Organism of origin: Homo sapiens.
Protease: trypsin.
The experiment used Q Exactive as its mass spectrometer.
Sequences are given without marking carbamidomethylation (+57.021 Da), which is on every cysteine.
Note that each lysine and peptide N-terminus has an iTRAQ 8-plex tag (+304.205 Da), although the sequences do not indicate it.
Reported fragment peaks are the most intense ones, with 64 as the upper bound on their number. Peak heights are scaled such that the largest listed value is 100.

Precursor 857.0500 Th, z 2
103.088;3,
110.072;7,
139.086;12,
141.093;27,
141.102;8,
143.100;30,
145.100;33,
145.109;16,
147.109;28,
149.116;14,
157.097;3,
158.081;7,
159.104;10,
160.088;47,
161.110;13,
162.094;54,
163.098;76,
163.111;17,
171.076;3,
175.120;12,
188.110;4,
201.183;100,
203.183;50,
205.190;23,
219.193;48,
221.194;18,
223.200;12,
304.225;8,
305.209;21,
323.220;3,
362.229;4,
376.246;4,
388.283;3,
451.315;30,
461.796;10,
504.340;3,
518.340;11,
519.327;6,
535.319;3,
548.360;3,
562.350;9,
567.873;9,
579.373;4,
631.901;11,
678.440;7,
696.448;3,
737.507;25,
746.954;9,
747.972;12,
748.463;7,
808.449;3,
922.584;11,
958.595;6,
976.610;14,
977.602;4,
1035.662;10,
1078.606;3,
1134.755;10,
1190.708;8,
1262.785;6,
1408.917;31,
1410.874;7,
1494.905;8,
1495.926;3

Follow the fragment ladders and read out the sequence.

The precursor at m/z 857.0500, charge 2+, has a neutral mass of 1712.085 Da.

y series, C-terminal end first, starting from the mass of water plus a proton (19.018):
y1 451.315: +432.297 = K(+304.21)
y2 579.373: +128.058 = Q
y3 678.440: +99.067 = V
y? 976.610: +298.170 = a gap, not read here
How far from the last y ion to MH+? 736.48 = K(+304.21) with the terminal +304.21

Beginning at a proton (1.007), read the b ions from the N-terminus:
b1 737.507: +736.500 = K(+304.21) with the terminal +304.21
b3 922.584: +185.077 = perhaps A + N, or G + Q (order unknown)
b4 1035.662: +113.078 = L/I
b6 1262.785: +227.123 = perhaps A + R, or L/I + N, or Q + V (order unknown)
MH+ less water exceeds the last b ion by 432.30, corresponding to K(+304.21)

The steps fix K(185.077 Da)LVQK, where a mass stands for residues that they leave open. Any L could be I.

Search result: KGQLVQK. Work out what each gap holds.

- GQ: calculated 185.080, observed 185.077
Its calculated mass is 1712.108 Da, and the precursor gives 1712.085.

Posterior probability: 0.90
Peak labels:
  451.315 y1
  579.373 y2
  678.440 y3
  976.610 y6
  737.507 b1
  922.584 b3
  1035.662 b4
  518.340 b4²⁺
  567.873 b5²⁺
  1262.785 b6
  631.901 b6²⁺
  562.350 y2-NH3
  305.209 cleaved tag